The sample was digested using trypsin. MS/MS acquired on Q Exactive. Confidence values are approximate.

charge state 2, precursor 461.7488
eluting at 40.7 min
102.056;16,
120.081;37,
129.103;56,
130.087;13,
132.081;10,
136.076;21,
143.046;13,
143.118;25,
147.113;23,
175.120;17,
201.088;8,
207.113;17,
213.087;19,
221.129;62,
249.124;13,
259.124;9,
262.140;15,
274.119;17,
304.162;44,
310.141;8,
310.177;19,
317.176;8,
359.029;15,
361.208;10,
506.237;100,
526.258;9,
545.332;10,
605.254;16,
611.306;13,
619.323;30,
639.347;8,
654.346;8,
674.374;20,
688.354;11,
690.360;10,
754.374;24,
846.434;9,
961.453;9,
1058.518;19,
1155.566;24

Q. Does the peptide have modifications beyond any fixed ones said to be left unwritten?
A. Negative.

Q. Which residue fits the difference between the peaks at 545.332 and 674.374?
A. A residue mass of 129.043, that of glutamate (E), matches the observed gap of 129.042.

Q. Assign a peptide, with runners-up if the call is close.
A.
  TFEALVDK 99%

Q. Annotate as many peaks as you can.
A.
  102.056 imm(E)
  120.081 imm(F)
  129.103 y1-H2O
  130.087 y1-NH3
  147.113 y1
  221.129 a2
  249.124 b2
  262.140 y2
  361.208 y3
  545.332 y5
  674.374 y6
Further peaks fit a co-eluting peptide: RSFDIAPPDLKEGDER (4+), giving y1 175.120, y2 304.162, b4 506.237, y5 605.254, b5 619.323, b6 690.360, y7 846.434, y9 1058.518, y10 1155.566